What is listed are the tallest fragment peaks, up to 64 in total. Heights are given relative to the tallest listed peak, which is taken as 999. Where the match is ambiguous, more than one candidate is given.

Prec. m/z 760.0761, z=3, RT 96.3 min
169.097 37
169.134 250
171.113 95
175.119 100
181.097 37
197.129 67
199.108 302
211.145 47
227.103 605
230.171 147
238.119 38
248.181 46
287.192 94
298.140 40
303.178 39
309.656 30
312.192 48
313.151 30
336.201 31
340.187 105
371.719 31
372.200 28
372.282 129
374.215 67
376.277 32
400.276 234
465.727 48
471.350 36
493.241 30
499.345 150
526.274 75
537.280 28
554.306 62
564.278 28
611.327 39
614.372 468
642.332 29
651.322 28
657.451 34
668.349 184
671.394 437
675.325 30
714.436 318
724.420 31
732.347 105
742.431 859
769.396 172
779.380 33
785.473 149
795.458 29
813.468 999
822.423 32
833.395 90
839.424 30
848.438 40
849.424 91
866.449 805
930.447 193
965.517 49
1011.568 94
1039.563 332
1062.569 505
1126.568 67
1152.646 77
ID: [TMT6plex]-GIVN[Deamidated]GAAPELPVPTGGPM[Oxidation]AGAR
Match confidence: 0.90
Competing matches: [TMT6plex]-GIVN[Deamidated]GAAPELPVPTGGP[Oxidation]MAGAR (confidence 0.10)
The doubt is over which residue is modified.
Modifications: a TMT 6/10/11-plex tag on the N-terminus, deamidation on N4 and oxidation on M18 | Formula: C96[13C]4H165N26[15N]O31S | Calculated mass: 2277.1990 Da | Intensity explained: 92% | Bond coverage: 17 of 21 | Protein match: V-type proton ATPase subunit B, brain isoform (Atp6v1b2, P62814) | Protein positions: 8-29
Assignments (best match): 169.097: int. AP | 169.134: int. PV-CO | 171.113: int. PT-CO | 175.119: y1+ | 181.097: int. PT-H2O | 197.129: int. PV | 199.108: int. PT | 211.145: int. LP | 227.103: int. PE | 230.171: whole tag | 287.192: b1+ | 298.140: int. APE | 303.178: y3+ | 309.656: y6++ | 313.151: int. PTGG | 340.187: int. PEL | 372.282: a2+ | 374.215: y4+ | 400.276: b2+ | 465.727: y10++ | 471.350: a3+ | 499.345: b3+ | 554.306: y6-CH4SO+ | 611.327: y13-H2O++ | 614.372: b4+ | 668.349: y8-CH4SO+ | 671.394: b5+ | 675.325: y7+ | 714.436: a6+ | 724.420: b6-H2O+ | 732.347: y8+ | 742.431: b6+ | 769.396: y9-CH4SO+ | 785.473: a7+ | 795.458: b7-H2O+ | 813.468: b7+ | 833.395: y9+ | 866.449: y10-CH4SO+ | 930.447: y10+ | 965.517: y11-CH4SO+ | 1011.568: a9+ | 1039.563: b9+ | 1062.569: y12-CH4SO+ | 1126.568: y12+ | 1152.646: b10+

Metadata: The sample was obtained from Mus musculus. Digest: trypsin. The measurements were made on Orbitrap Fusion Lumos.